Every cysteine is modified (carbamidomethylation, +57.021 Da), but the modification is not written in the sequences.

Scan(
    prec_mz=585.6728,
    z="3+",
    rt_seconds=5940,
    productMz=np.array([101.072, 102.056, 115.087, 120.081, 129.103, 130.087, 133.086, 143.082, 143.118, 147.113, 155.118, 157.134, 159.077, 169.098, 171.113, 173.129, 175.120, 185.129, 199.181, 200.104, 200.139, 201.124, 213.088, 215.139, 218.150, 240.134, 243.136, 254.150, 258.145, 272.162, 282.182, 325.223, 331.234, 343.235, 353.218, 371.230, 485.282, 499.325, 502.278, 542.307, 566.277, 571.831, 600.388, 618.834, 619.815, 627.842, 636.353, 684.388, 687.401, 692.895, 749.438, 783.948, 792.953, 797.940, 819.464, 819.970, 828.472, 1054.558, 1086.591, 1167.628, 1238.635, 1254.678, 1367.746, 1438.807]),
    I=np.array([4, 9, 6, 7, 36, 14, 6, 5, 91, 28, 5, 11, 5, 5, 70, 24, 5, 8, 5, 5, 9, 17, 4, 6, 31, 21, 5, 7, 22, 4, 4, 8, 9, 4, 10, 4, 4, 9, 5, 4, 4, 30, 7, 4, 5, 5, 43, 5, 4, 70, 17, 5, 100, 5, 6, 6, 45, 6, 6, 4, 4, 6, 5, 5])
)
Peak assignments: 147.11 -> y1 +K | 218.15 -> y2 +A | 331.23 -> y3 +L | 499.33 -> y5 +PA | 687.40 -> y7 +TS | 571.83 -> y11^2 | 636.35 -> y12^2 +E | 692.90 -> y13^2 +L | 749.44 -> y14^2 +L | 792.95 -> y15^2 +S | 828.47 -> y16^2 +A | 171.11 -> b2 +VA | 258.15 -> b3 +S | 371.23 -> b4 +L | 129.10 -> y1-18 | 130.09 -> y1-17 | 200.14 -> y2-18 | 201.12 -> y2-17 | 1254.68 -> y12-17 | 627.84 -> y12-17^2 | 1367.75 -> y13-17 | 684.39 -> y13-17^2 | 783.95 -> y15-18^2 | 819.46 -> y16-18^2 | 240.13 -> b3-18 | 353.22 -> b4-18 | 143.12 -> a2 | 343.24 -> a4 | 157.13 -> int(AL-28) | 159.08 -> int(AS) | 169.10 -> int(PA) | 185.13 -> int(AL) | 215.14 -> int(LE-28) | 243.14 -> int(LE) | 254.15 -> int(ASL-18) | 272.16 -> int(ASL) | 282.18 -> int(PAL) | 102.06 -> imm E | 819.97 -> y16-18^2 iso1
Potential peptides:
- VASLLEGRLETSPALAK	99%
Formula: C77H135N21O25; Error: +1.6 ppm; Intensity explained: 84%; Cleavages seen: 11 of 16

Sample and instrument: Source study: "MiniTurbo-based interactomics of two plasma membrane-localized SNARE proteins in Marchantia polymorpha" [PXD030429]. Taxonomy: Marchantia polymorpha. The digest was prepared with trypsin. Spectra from Q Exactive, fragmentation method HCD.